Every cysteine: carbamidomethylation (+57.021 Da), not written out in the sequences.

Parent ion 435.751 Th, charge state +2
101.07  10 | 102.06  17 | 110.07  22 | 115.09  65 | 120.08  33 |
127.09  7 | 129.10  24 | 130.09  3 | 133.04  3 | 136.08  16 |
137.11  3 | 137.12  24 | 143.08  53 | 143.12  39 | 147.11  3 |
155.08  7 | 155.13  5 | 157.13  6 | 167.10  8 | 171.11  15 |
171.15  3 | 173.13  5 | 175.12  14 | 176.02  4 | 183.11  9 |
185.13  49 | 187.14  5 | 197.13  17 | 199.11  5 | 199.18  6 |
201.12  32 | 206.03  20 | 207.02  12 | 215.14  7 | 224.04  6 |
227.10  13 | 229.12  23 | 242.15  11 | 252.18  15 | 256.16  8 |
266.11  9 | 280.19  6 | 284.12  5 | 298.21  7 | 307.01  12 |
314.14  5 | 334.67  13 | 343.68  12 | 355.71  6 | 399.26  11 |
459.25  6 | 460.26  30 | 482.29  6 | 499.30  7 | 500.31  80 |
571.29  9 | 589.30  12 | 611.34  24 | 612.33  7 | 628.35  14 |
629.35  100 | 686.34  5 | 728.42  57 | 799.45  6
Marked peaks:
- y1, 185.13
- y2, 298.21
- y3, 399.26
- y4, 500.31
- y5, 629.35
- y6, 728.42
- b2, 143.08
- b3, 242.15
- y5-H2O, 611.34
- y6-H2O++, 355.71
- a2, 115.09
- int. AV-CO, 143.12
- int. AV, 171.11
- int. TL-CO, 187.14
- int. TL-H2O, 197.13
- int. VE-CO, 201.12
- int. TL, 215.14
- int. VE, 229.12
- immonium E, 102.06
Best candidate: AAVETTLR(+10.01)
Confidence: 99%
Mods: a heavy SILAC label on R8 | Elemental formula: C30[13C]6H65N7[15N]4O13 | Theoretical neutral mass: 869.4846 Da | Bonds covered: 6 of 7 | From protein: Cingulin (CGN, Q9P2M7) | Residues: 719-726

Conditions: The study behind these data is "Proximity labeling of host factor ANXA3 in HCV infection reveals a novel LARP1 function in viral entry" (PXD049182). Recorded for this sample: organism: Homo sapiens; hepatitis C virus; strain: Huh7.5; material: cell lysate streptavidin pull-down; extract: biotinylated proteins, streptavidin enrichment, in-gel trypsin digest. Digestion enzyme: trypsin. Precursors were fragmented using HCD; instrument: Q Exactive.